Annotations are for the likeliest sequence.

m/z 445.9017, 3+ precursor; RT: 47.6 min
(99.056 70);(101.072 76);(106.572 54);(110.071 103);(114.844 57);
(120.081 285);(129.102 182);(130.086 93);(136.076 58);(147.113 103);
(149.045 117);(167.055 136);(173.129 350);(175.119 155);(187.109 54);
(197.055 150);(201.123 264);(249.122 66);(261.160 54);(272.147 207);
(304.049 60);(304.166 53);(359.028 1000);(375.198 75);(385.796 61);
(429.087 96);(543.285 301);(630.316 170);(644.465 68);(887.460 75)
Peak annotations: y1 +R = 175.119, y2 +E = 304.166, y3 +A = 375.198, y5 +PA = 543.285, y5^2 = 272.147, y6 +S = 630.316, y9 +SAV = 887.460, b2 +SI = 201.123, a2 = 173.129, int. FT = 249.122, int. IF = 261.160, imm F = 120.081
Candidates, best first:
* SIFTSAVSPAAER (prob. 0.99)
Mods: none
Formula: C58H94N16O20
Cleavages seen: 7 of 12
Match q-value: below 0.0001
Taxon: Bos taurus
Order not fixed by the main ion series: S1-I2, F3-T4, S5-V7, P9-A10

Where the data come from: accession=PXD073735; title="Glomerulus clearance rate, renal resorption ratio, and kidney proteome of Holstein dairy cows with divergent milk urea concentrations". Sample origin: Bos taurus. Recorded for this sample: strain: German Holstein; material: kidney cortex and medulla; medium: total mixed ration, 15% crude protein. For digestion, trypsin was used. Measured on Q Exactive HF.